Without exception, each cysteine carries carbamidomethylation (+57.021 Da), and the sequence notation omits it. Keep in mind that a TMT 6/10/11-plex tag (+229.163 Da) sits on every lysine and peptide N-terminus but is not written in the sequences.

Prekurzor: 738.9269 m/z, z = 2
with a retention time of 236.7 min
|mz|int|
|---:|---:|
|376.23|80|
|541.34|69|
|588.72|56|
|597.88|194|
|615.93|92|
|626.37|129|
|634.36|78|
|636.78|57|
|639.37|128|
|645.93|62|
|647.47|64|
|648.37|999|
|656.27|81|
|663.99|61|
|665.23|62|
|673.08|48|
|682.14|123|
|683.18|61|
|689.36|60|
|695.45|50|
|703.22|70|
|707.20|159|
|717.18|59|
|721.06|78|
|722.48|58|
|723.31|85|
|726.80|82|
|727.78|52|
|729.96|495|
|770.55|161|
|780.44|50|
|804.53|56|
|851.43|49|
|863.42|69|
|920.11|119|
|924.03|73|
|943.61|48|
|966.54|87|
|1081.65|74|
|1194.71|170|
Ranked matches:
- VALIGSPVDLTY	99%
PTMs: only the fixed ones; Chemical formula: C66[13C]4H114N13[15N]O20; Mass error: -3.1 ppm; Bond coverage: 5 of 11; Source protein: NADH-ubiquinone oxidoreductase 75 kDa subunit, mitochondrial (Ndufs1, Q66HF1); Residues: 429-440; Species: Rattus norvegicus; Measured neutral mass: 1475.839 Da
Labelled peaks:
707.20,y6
851.43,y8 +GS
626.37,b4
770.55,b6 +GS
966.54,b8 +PV
1081.65,b9 +D
1194.71,b10 +L
689.36,y6-H2O
729.96,precursor-H2O²⁺

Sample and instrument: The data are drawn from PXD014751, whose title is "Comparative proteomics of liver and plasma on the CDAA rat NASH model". The specimen is from Rattus norvegicus. Recorded for this sample: strain: Han Wistar (RjHan:WI); time: 12 weeks on diet; diet: CDAA and CSAA animals mixed in one TMT plex. enzyme=trypsin. Spectra were acquired by CID fragmentation; the instrument was Orbitrap Fusion Lumos. Fragment tolerance: 0.5 m/z.